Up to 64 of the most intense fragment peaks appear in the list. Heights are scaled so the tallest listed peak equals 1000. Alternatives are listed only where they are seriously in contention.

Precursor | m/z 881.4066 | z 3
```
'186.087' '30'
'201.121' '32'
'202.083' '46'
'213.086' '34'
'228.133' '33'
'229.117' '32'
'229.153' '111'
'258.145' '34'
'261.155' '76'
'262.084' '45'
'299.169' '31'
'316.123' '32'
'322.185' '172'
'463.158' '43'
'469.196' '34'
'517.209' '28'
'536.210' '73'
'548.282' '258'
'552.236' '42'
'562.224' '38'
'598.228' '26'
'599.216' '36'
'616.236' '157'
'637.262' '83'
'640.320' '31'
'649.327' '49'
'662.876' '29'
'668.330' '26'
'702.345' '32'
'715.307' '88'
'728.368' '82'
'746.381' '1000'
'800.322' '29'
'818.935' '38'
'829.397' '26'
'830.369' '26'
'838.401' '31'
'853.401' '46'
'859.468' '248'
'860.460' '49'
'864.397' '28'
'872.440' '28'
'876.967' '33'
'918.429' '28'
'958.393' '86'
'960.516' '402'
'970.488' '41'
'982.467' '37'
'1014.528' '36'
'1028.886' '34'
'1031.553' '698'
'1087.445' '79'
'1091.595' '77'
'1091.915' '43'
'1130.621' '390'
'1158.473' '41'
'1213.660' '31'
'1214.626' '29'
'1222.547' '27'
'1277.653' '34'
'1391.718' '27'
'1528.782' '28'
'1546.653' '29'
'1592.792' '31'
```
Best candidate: LGQGGYAGLAHASGMLAEGTYTC(+57.02)DNK (probable, 90%)
Elemental formula: C111H172N32O39S2; Calculated mass: 2641.1901 Da; Precursor error: +3.0 ppm; Share of listed intensity explained: 9%; Cleavages seen: 9 of 25; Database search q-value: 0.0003; Protein: CSD domain-containing protein (PHATRDRAFT_47905, B7G5B5); Residues: 170-195; Observed mass: 2641.198 Da; Stretches of unproven order: L1-Q3, G4-A12, S13-L16, G19-T20, C23-D24, N25-K26
Fragment assignments:
261.155 y2
299.169 b3
536.210 y4
637.262 y5
800.322 y6
958.393 y8
1087.445 y9
1158.473 y10
1546.653 y14
Probable second peptide in the scan: AVSNNM(+15.99)VATLPTPEFR [z=2] - b3 258.145, y2 322.185, y4 548.282, y5 649.327, y6 746.381, y7 859.468, y8 960.516, y9 1031.553, y10 1130.621, y11 1277.653

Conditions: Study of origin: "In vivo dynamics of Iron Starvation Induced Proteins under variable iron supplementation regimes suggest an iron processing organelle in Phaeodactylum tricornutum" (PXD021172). Sample organism: Phaeodactylum tricornutum. Sample details: material: cells. Protein digestion was performed with trypsin. Acquisition was done on Q Exactive Plus.